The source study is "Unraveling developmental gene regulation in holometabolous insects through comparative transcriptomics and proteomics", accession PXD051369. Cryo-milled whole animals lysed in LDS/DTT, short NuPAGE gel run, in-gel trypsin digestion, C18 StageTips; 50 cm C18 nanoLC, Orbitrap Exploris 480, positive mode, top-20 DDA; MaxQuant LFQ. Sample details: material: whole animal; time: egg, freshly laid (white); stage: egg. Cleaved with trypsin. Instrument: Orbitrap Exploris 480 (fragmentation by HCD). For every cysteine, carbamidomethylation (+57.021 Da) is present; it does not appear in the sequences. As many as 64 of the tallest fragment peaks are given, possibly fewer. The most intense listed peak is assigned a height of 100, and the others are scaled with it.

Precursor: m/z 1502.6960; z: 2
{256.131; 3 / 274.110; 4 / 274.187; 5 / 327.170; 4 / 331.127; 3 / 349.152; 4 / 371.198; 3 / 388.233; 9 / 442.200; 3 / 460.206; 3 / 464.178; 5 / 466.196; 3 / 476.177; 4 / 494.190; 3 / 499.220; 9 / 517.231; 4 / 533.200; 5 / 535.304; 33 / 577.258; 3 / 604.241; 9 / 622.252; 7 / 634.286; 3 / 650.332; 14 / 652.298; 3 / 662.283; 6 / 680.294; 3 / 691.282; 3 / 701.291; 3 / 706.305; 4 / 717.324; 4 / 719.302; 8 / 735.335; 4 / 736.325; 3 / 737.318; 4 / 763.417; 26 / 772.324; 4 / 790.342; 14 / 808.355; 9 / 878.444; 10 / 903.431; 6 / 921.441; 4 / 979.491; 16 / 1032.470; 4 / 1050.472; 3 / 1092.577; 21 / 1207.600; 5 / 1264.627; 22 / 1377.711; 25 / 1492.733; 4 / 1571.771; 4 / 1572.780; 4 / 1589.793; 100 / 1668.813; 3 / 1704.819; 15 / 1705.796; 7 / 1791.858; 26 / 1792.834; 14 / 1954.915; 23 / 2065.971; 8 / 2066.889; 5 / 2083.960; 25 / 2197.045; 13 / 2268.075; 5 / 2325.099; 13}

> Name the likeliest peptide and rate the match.
* SVSADGYGAIEYSDPDLGDITDLDFNVR - 0.99

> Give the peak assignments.
1589.79,y14
535.30,y4
1791.86,y16
763.42,y6
2083.96,y18
1377.71,y12
1954.92,y17
1264.63,y11
1092.58,y9
979.49,y8
1704.82,y15
650.33,y5
790.34,b9-18
2325.10,y21
2197.05,y19
878.44,y7
808.36,b9
388.23,y3
499.22,b6-18
719.30,b8-18
2065.97,y18-18
662.28,b7-18
903.43,b10-18
1207.60,y10
2268.08,y20
274.19,y2
1032.47,b11-18
349.15,GYGA internal
1572.78,y14-17
517.23,b6
1492.73,y13
921.44,b10
327.17,b4-18
1571.77,y14-18
737.32,b8
371.20,GAIE internal
1050.47,b11
256.13,b3-18
652.30,a7
680.29,b7
460.21,b5
442.20,b5-18
331.13,SADG internal

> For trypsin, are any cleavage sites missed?
None were missed.

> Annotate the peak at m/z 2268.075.
The signal at m/z 2268.075 corresponds to y20, namely the last 20 residues (AIEYSDPDLGDITDLDFNVR), charge 1+.

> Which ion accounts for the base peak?
At m/z 1589.793: y14, corresponding to the last 14 residues (PDLGDITDLDFNVR), charge 1+.

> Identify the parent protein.
EGF-like domain-containing protein (692651, A0A8R2R6E2), residues 1768 to 1795; number of other genes with the same peptide: 1.